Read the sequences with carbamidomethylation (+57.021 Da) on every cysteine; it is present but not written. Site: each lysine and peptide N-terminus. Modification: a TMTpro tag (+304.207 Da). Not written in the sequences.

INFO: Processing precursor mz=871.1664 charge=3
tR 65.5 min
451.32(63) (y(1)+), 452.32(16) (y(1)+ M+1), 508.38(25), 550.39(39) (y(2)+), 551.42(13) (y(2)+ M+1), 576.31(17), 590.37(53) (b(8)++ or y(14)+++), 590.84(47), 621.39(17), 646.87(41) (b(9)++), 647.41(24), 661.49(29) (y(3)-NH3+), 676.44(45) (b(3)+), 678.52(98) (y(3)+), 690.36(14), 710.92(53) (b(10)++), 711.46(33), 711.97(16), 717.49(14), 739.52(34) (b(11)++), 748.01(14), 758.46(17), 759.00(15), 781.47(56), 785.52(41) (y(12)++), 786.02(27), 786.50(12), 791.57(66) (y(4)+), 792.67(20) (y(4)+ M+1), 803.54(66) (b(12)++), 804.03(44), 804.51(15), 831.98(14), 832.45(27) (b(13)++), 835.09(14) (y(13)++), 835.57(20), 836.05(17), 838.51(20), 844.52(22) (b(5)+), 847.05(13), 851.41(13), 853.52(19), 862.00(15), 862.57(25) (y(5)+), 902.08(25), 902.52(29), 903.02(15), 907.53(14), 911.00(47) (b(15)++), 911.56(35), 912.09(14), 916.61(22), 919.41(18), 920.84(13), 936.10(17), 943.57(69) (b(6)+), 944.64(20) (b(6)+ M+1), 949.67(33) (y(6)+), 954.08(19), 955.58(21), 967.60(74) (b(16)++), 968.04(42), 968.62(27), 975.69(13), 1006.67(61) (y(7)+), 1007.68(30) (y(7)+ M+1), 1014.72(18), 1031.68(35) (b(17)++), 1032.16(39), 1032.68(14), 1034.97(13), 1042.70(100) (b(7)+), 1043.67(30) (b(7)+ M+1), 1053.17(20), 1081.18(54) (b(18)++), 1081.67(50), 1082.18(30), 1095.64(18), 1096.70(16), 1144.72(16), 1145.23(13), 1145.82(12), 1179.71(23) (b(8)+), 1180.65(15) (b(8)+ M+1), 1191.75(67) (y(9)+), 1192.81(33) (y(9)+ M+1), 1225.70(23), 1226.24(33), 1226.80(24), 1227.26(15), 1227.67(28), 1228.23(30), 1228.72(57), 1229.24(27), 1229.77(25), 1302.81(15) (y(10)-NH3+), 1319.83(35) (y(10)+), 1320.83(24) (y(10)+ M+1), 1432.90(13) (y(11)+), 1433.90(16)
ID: ENQPAVVHLQGQGSAIQVK - firm
Monoisotopic mass: 2610.4739 Da
Share of listed intensity explained: 53%
Bonds covered: 15 of 18
Source protein: Ectodysplasin-A (EDA, F7EZD2)
Neutral mass: 2610.477 Da
Residues whose order the peaks leave open: E1-Q3, P4-A5

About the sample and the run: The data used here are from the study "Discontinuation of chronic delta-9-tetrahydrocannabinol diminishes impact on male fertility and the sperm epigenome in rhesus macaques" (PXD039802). Organism of origin: Macaca mulatta. Adult male rhesus macaques consumed daily THC edibles with stepwise dose increases, then stopped THC; each animal served as its own control. Seminal fluid was sampled before THC, at moderate and heavy THC doses, and after discontinuation, and compared by TMT quantitative proteomics. Experimental condition: run type: fraction series; material: seminal fluid; mixed conditions: pre-THC, moderate THC, heavy THC and post-discontinuation samples plus pooled reference. Cleavage enzyme: trypsin. The measurements were made on Orbitrap Fusion. Fragments were measured at unit resolution, so match them within 0.5 m/z.